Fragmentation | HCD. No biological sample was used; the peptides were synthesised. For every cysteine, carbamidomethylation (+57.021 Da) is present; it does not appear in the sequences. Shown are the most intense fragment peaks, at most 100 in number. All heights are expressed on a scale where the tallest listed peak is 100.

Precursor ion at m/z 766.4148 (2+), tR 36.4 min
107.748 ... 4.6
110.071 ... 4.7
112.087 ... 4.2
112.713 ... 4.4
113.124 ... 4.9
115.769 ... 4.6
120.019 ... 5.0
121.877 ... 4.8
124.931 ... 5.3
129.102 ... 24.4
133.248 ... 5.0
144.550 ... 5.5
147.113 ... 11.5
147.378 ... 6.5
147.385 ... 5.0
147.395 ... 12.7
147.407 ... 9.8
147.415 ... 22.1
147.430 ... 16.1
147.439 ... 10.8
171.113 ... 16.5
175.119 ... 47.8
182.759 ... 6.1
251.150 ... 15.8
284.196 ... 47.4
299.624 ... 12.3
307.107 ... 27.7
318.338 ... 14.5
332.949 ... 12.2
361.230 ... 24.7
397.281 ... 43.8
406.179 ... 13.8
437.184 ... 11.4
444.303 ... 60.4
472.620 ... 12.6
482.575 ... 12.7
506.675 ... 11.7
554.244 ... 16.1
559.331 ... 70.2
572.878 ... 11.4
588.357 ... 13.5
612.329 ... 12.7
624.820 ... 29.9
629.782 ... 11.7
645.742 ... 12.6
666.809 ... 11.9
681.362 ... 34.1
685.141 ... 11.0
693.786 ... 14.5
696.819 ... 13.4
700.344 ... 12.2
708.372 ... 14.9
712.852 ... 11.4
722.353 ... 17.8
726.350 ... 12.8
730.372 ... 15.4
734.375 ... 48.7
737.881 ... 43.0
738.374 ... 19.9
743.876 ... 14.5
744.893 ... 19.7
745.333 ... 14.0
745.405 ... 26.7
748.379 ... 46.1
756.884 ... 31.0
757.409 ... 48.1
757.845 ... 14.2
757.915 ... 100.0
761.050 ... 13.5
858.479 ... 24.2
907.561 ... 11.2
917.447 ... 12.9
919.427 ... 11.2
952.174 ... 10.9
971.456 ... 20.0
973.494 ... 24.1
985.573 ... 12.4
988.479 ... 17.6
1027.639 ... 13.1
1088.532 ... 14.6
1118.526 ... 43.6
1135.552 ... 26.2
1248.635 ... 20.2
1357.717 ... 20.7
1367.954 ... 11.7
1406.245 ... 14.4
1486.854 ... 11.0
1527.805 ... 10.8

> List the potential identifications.
1) AVIIFANEDDIRR	confident

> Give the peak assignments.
[(112.087, "R-NH3 immonium"), (171.113, "b2"), (175.119, "y1"), (284.196, "b3"), (397.281, "b4"), (444.303, "y3"), (559.331, "y4"), (624.820, "y10++"), (681.362, "y11++"), (757.409, "precursor-H2O++"), (858.479, "b8"), (917.447, "y7"), (971.456, "y8-NH3"), (973.494, "b9"), (988.479, "y8"), (1088.532, "b10"), (1118.526, "y9-NH3"), (1135.552, "y9"), (1248.635, "y10"), (1357.717, "b12")]